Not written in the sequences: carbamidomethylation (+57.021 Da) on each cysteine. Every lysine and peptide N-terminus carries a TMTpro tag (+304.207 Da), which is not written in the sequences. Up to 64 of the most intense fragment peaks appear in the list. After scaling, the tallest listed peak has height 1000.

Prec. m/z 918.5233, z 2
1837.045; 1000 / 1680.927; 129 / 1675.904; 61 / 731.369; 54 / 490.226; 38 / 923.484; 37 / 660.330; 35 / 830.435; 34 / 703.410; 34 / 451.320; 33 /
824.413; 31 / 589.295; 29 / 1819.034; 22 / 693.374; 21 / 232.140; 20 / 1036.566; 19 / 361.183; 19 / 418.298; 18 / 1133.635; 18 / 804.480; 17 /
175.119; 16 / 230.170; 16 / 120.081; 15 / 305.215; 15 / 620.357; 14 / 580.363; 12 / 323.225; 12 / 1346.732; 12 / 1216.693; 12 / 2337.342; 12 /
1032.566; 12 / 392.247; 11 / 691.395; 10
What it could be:
#1 SVEALITDLISSQR (confidence 90%)
PTMs: only the fixed ones
Formula: C73[13C]7H139N19[15N]2O27
Monoisotopic mass: 1835.0325 Da
Precursor mass error: -0.2 ppm
Intensity explained: 9%
Cleavages seen: 6 of 13
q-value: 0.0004
Neutral mass: 1835.032 Da
Matched peaks:
y1 175.12
intact tag 305.22
b1 392.25
b3 620.36
b4 691.40
y6 703.41
b5 804.48
y9 1032.57
b8 1133.64
y11 1216.69

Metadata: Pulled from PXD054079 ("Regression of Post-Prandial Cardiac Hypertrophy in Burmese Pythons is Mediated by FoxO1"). The sample material stems from Python bivittatus. The sample: material: heart ventricle tissue; mixed: pooled feeding timepoints (TMT multiplex). Digestion protease: trypsin. Instrument of acquisition: Q Exactive HF-X. Where isotope peaks gave a fragment's charge, it was converted to its singly charged m/z.